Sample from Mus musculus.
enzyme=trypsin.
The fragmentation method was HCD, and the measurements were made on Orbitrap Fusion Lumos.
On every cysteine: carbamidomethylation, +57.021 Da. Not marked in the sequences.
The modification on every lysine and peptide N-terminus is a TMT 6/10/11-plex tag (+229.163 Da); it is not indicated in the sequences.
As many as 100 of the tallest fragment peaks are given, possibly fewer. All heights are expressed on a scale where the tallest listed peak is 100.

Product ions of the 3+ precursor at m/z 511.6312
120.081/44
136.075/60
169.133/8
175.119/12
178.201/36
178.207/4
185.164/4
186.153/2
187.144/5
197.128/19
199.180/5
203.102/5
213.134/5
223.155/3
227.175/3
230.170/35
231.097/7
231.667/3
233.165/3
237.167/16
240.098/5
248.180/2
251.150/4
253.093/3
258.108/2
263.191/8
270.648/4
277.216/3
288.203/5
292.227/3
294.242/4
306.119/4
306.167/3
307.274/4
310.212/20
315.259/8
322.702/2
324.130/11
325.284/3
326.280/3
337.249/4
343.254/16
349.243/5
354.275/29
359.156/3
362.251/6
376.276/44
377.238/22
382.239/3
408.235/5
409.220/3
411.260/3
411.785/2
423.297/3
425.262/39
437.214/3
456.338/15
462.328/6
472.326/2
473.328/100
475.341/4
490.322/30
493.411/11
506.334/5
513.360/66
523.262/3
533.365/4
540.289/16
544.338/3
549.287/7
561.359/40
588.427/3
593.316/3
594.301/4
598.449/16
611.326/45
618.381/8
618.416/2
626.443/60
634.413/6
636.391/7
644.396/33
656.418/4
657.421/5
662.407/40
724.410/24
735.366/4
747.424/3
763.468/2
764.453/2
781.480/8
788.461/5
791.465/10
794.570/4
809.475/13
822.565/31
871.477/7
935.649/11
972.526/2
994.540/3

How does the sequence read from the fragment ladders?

Precursor record: m/z 511.6312 | charge 3+ | neutral mass 1531.872 Da.

We read the y series from the C-terminus, starting from water plus a proton (19.018):
y1 175.119: +156.101 = R
y2 288.203: +113.084 = L/I
y3 425.262: +137.059 = H
y4 540.289: +115.027 = D
y5 611.326: +71.037 = A
y6 724.410: +113.084 = L/I
y7 871.477: +147.067 = F
y8 972.526: +101.049 = T
Delta mass, final y ion to intact peptide (MH+): 560.35 = residues not identified by this step

b fragments, read from the N-terminus, starting with one proton (1.007):
b1 377.238: +376.231 = F with the terminal +229.16
b2 490.322: +113.084 = L/I
b3 561.359: +71.037 = A
b4 662.407: +101.048 = T
b5 809.475: +147.068 = F

Record: peptide FIATFIADHIR, matched; mass 1531.871 Da, calculated. Telling L from I takes more than these masses.

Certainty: 99%
Labelled peaks: 175.119: y1 +R, 288.203: y2 +I, 425.262: y3 +H, 213.134: y3 2+, 540.289: y4 +D, 270.648: y4 2+, 611.326: y5 +A, 306.167: y5 2+, 724.410: y6 +I, 871.477: y7 +F, 972.526: y8 +T, 377.238: b1 +F, 490.322: b2 +I, 561.359: b3 +A, 662.407: b4 +T, 809.475: b5 +F, 408.235: y3-NH3, 523.262: y4-NH3, 593.316: y5-H2O, 594.301: y5-NH3, 644.396: b4-H2O, 791.465: b5-H2O, 349.243: a1, 462.328: a2, 533.365: a3, 634.413: a4, 781.480: a5, 324.130: internal ADH, 437.214: internal IADH, 120.081: F immonium, 230.170: tag ion